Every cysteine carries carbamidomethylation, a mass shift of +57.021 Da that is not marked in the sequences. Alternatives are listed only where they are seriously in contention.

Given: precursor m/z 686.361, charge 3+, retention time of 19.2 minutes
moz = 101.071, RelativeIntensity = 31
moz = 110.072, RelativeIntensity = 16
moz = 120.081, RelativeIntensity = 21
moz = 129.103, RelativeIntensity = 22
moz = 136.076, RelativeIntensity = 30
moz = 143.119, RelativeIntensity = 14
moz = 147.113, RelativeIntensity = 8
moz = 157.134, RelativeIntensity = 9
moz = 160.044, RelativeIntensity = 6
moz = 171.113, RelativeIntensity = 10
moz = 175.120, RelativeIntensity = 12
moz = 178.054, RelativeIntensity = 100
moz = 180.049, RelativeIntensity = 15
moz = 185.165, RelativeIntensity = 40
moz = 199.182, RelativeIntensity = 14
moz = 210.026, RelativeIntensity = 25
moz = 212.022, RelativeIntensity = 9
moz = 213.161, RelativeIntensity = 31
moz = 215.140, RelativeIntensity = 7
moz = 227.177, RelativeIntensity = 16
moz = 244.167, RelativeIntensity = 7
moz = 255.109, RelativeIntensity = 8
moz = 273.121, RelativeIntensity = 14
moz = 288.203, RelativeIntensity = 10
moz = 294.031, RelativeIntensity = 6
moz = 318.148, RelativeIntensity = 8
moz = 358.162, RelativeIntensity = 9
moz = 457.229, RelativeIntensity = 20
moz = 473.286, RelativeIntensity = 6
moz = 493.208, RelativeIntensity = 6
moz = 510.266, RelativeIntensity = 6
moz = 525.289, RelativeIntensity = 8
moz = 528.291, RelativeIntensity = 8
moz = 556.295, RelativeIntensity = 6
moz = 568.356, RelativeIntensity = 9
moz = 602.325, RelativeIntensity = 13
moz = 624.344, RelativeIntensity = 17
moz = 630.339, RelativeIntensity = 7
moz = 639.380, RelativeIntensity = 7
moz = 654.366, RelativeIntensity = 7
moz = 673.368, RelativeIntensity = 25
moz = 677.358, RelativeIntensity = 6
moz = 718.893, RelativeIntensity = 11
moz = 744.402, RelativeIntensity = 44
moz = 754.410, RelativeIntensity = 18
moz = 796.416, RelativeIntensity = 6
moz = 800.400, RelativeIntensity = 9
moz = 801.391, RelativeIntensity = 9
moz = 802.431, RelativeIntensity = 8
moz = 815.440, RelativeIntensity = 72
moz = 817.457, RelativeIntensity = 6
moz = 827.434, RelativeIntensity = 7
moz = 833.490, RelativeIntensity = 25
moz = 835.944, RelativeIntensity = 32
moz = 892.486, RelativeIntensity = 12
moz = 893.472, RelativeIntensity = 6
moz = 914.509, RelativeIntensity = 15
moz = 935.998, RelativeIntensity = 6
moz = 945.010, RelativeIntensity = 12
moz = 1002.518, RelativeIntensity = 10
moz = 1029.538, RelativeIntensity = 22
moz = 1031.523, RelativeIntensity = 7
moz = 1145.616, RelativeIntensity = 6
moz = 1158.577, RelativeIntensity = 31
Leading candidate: STFIQEHLVSAGYVHVNR (60%)
Precursor neutral mass: 2056.061 Da
Identified fragments: immonium Q at 101.071 | immonium Y at 136.076 | immonium F at 120.081 | immonium H at 110.072 | y1 at 175.120 | y9 at 1002.518 | b3-H2O at 318.148 | y4 at 525.289 | y14-NH3++ at 796.416
Another precursor seems to contribute: VLEDVAAAEQGLR, charge 2, m/z 685.87; its peaks: b2 at 213.161 | y2 at 288.203 | b4 at 457.229 | y4 at 473.286 | b5 at 556.295 | y5 at 602.325 | y6 at 673.368 | y7 at 744.402 | y8 at 815.440 | y9 at 914.509 | y10 at 1029.538 | y11 at 1158.577

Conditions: Source organism: Mus musculus. Experimental condition: strain: C2C12; material: cells; treatment: lactate; dose: 50 mM; extract: anti-lactyl-lysine immunoprecipitation. Digestion: trypsin. The spectra come from Orbitrap Exploris 480, and fragmentation was by HCD.